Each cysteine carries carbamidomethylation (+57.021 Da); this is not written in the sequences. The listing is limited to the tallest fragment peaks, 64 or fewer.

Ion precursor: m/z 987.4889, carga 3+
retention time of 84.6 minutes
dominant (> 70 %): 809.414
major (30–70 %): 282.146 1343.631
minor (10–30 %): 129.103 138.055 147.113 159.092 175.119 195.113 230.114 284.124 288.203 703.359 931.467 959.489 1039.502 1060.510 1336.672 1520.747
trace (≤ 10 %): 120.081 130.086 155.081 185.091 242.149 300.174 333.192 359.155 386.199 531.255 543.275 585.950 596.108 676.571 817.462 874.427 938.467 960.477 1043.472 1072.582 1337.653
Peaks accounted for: y1 +K at 147.113, y2 +W at 333.192, y8 at 938.467, y9 +T at 1039.502, y12 +PSL at 1336.672, y14 +PS at 1520.747, y15(2+) +P at 809.414, b6 at 703.359, b8 +LD at 931.467, b9 +E at 1060.510, b12 +PGE at 1343.631, y1-H2O at 129.103, y1-NH3 at 130.086, y4-NH3 at 531.255, b9-NH3 at 1043.472, internal PG at 155.081, internal PS at 185.091, internal PP at 195.113, internal PPS at 282.146, internal EPG at 284.124, imm(W) at 159.092
Top hit: KGWMSILDEPGEPPSPSLTTTSTSQWK, probability 90%
Modifications: none; Matched intensity: 72%; Species: Homo sapiens; Measured neutral mass: 2959.445 Da; Stretches of unproven order: K1-I6, L7-D8, P10-E12, P14-S15, P16-L18, T20-Q25

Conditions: The sample is from Homo sapiens. Experimental condition: material: kidney tissue; method: LC-MS/MS, Q Exactive HF. The peptides come from proteins digested with trypsin. Ions fragmented via HCD.